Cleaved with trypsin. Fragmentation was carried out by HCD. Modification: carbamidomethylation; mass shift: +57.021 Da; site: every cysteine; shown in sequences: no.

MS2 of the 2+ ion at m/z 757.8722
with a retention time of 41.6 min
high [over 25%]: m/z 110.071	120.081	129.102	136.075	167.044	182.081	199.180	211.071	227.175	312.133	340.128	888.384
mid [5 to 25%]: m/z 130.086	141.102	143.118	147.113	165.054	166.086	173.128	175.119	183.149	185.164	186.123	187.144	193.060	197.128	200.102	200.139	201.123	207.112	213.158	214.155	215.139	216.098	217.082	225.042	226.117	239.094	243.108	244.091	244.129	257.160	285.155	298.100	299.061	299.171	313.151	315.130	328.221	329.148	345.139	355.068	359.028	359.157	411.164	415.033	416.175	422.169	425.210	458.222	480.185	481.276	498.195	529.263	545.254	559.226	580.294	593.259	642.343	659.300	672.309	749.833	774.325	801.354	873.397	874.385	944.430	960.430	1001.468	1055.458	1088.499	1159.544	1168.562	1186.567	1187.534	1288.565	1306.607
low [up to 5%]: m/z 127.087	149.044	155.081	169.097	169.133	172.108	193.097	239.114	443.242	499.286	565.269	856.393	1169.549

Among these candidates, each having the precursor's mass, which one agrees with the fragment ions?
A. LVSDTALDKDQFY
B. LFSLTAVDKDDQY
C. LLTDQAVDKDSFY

C, namely LLTDQAVDKDSFY. Count the b and y ions that match: 3 for A, 1 for B and 12 for C.

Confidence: secure
Labelled peaks: 120.081 = imm F, 199.180 = a2, 227.175 = b2, 136.075 = imm Y, 182.081 = y1, 873.397 = y7, 345.139 = int. TDQ, 329.148 = y2, 774.325 = y6, 416.175 = y3, 1288.565 = y11, 944.430 = y8, 659.300 = y5, 315.130 = int. DQA, 458.222 = int. LTDQ, 359.157 = int. DKD, 299.171 = int. QAV, 1055.458 = y9-17, 328.221 = b3, 642.343 = b6, 1169.549 = b11-17, 443.242 = b4